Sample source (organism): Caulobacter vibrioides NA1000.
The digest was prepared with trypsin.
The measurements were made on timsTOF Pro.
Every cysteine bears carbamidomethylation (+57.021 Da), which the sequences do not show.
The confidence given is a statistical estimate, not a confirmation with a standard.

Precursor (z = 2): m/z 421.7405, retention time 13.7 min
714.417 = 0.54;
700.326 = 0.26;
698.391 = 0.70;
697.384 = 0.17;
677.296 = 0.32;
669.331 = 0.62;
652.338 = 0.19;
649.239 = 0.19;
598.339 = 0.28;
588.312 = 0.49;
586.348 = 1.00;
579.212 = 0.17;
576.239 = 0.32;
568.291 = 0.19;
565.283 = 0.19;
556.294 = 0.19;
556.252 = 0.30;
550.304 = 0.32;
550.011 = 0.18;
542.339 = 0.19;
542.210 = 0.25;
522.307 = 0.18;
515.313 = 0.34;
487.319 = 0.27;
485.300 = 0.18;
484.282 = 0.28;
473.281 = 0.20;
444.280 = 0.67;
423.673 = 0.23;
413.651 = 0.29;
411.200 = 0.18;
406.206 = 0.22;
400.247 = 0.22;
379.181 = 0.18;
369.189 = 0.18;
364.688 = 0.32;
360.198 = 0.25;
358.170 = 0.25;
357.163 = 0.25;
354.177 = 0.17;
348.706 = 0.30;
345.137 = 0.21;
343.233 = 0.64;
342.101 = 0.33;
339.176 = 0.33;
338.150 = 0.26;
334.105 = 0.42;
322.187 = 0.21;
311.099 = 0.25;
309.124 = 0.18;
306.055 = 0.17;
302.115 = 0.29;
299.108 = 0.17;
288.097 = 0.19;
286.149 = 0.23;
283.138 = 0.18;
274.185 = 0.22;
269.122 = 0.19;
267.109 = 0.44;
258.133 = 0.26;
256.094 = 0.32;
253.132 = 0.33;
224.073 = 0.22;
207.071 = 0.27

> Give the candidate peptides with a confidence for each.
GAQAATPVK, 0.99

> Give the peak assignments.
586.348 y6, 444.280 y4, 343.233 y3, 714.417 y7, 515.313 y5, 348.706 y7-H2O++, 697.384 y7-NH3

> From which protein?
D-alanyl-D-alanine serine-type carboxypeptidase CrbA (crbA, A0A0H3C8K5), residues 361 to 369.

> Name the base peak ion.
Peak at m/z 586.348, assigned y6: the last 6 residues (AATPVK), charge 1+.

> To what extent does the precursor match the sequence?
Compared with the calculated m/z (421.7402), the error amounts to +0.8 ppm.

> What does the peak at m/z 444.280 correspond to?
m/z 444.280 is assigned as y4, that is, the last 4 residues (TPVK), charge 1+.